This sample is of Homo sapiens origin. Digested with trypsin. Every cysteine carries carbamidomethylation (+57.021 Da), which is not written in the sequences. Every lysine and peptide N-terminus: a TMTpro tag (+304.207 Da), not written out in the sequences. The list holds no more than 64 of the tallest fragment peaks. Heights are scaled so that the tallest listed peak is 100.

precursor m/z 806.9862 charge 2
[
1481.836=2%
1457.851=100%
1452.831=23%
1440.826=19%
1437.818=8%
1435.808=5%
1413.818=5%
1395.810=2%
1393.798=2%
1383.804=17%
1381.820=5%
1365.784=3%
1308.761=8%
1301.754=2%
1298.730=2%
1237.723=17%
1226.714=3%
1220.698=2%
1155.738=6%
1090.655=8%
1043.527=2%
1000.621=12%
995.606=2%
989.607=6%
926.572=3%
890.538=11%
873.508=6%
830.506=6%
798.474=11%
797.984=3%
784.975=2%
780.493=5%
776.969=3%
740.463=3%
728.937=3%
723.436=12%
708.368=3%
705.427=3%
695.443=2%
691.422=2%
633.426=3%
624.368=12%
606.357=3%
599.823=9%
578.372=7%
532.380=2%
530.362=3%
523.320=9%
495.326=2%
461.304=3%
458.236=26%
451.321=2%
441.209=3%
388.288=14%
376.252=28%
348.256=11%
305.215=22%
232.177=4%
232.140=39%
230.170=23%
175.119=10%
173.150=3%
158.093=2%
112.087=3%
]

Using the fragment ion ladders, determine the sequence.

The precursor appears at m/z 806.9862 with charge 2+; its neutral mass is 1611.958 Da.

Reading the y ions from the C-terminus, with water plus a proton (19.018) as the start:
y1 175.119: +156.101 = R
y2 232.140: +57.021 = G
y4 458.236: +226.096 = a gap consistent with E + P
y5 890.538: +432.302 = K(+304.21)
y6 989.607: +99.069 = V
y7 1090.655: +101.048 = T
y8 1237.723: +147.068 = F
Difference between MH+ and the last y ion: 375.24 = A with the terminal +304.21

b series, read from the N-terminus, starting from a proton (1.007):
b1 376.252: +375.245 = A with the terminal +304.21
b2 523.320: +147.068 = F
b3 624.368: +101.048 = T
b4 723.436: +99.068 = V
b5 1155.738: +432.302 = K(+304.21)

Sequence with mass gaps: AFTVK<gap 226.096>GR.

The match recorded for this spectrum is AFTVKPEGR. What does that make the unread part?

226.096 = PE (calculated 226.095)
Calculated mass 1611.959 Da; observed 1611.958 Da.

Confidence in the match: very high, 99%
Assigned peaks: y2 = 232.140 | b1 = 376.252 | y4 = 458.236 | cleaved tag = 305.215 | y8 = 1237.723 | b4 = 723.436 | b3 = 624.368 | a1 = 348.256 | y5 = 890.538 | precursor-NH3++ = 798.474 | y1 = 175.119 | b2 = 523.320 | y7 = 1090.655 | b5++ = 578.372 | y6 = 989.607 | y5-NH3 = 873.508 | b5 = 1155.738 | int(FTVK) = 780.493 | y4-NH3 = 441.209 | b4-H2O = 705.427 | Imm-R-NH3 = 112.087 | int(KP) = 530.362 | precursor-H2O++ = 797.984 | int(TVK) = 633.426 | b3-H2O = 606.357 | a4 = 695.443 | a2 = 495.326 | y8-NH3 = 1220.698 | y1-NH3 = 158.093 | int(VK) = 532.380 | b7++ = 691.422